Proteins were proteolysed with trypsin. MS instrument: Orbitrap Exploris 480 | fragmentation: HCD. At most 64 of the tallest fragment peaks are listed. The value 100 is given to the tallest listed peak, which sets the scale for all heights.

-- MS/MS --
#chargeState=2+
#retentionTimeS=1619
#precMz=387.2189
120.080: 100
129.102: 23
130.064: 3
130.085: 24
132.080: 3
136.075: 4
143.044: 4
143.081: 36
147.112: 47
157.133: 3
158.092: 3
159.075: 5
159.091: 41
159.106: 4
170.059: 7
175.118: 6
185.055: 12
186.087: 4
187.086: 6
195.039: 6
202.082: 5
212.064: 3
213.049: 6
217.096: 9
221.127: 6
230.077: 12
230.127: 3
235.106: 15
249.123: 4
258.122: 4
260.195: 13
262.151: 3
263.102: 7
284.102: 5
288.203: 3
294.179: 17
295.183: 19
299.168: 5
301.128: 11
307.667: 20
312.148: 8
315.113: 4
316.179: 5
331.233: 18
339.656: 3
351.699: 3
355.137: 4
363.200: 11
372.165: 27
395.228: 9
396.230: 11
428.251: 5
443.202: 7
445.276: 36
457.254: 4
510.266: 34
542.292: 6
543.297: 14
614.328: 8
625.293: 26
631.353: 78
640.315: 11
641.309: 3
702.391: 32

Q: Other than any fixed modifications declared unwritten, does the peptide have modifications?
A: No.

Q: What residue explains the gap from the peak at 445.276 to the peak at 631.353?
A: For a gap of 186.077, the match is tryptophan (W), with residue mass 186.079.

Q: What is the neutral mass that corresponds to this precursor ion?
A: Mass (neutral) 772.423 Da, computed as (m/z − 1.00728) × 2.

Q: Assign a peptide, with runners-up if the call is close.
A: AAWNALK (very strong, 99%)

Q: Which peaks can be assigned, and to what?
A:
147.112 → y1
260.195 → y2
331.233 → y3
445.276 → y4
631.353 → y5
316.179 → y5++
702.391 → y6
351.699 → y6++
143.081 → b2
443.202 → b4
129.102 → y1-H2O
130.085 → y1-NH3
428.251 → y4-NH3
614.328 → y5-NH3
307.667 → y5-NH3++
158.092 → int(NA-CO)
186.087 → int(NA)
230.127 → int(AW-CO)
258.122 → int(AW)
299.168 → int(NAL)
301.128 → int(WN)
372.165 → int(AWN)
159.091 → Imm-W

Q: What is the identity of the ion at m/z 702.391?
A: m/z 702.391 is due to y6, that is, the last 6 residues (AWNALK), charge 1+.

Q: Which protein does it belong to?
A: Spectrin alpha chain (spc-1, Q21408), residues 358 to 364.

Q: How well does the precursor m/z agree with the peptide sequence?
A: Theoretical m/z = 387.2189, thus error = +0.1 ppm.